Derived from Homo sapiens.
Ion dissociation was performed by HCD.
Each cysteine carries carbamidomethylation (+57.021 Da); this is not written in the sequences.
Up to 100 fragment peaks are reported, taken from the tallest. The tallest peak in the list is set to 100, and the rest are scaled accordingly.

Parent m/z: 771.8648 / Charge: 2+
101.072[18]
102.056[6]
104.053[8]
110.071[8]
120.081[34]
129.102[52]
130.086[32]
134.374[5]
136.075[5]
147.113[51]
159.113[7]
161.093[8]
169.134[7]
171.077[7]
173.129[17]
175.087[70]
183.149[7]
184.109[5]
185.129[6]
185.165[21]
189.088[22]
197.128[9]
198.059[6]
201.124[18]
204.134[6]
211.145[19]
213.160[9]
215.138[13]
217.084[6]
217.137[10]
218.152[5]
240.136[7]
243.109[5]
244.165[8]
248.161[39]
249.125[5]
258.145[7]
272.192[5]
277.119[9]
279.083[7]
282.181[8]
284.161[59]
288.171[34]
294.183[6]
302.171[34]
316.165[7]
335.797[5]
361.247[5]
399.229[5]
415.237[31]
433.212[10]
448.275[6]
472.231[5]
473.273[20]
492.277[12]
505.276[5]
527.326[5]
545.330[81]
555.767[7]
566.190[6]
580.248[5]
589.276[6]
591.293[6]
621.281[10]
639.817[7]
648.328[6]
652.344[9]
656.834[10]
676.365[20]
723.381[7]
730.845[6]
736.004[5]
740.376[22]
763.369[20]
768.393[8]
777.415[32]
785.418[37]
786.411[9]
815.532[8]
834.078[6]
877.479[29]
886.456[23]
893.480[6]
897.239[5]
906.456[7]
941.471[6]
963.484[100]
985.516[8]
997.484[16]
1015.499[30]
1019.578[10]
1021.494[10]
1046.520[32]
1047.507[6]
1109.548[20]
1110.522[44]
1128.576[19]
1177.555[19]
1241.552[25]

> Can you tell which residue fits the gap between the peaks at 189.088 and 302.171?
Gap 113.083: leucine or isoleucine (L/I), residue mass 113.084.

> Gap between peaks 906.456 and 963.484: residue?
The spacing of 57.028 matches glycine (G), whose residue mass is 57.021.

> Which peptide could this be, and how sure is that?
#1 TSLMM(+15.99)GETMPSITK (99%)

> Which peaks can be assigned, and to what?
y9: 963.484
y5: 545.330
b3-18: 284.161
y1-18: 129.102
y1: 147.113
y10: 1110.522
y2: 248.161
b3: 302.171
y7: 777.415
y10-64: 1046.520
y1-17: 130.086
y11: 1241.552
b2: 189.088
y6: 676.365
y11-64: 1177.555
y11^2: 621.281
b4: 433.212
a2: 161.093
imm(M): 104.053
b2-18: 171.077
y10^2: 555.767
y8: 906.456
imm(E): 102.056
y4: 448.275
y5-18: 527.326
b5: 580.248
y3: 361.247

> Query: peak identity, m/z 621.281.
The identity of the m/z 621.281 peak is y11^2: the last 11 residues (MMGETMPSITK), charge 2+.

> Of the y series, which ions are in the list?
y1, y2, y3, y4, y5, y6, y7, y8, y9, y10 and y11.

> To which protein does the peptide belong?
Methylmalonate-semialdehyde/malonate-semialdehyde dehydrogenase [acylating], mitochondrial (ALDH6A1, Q02252), residues 152 to 165.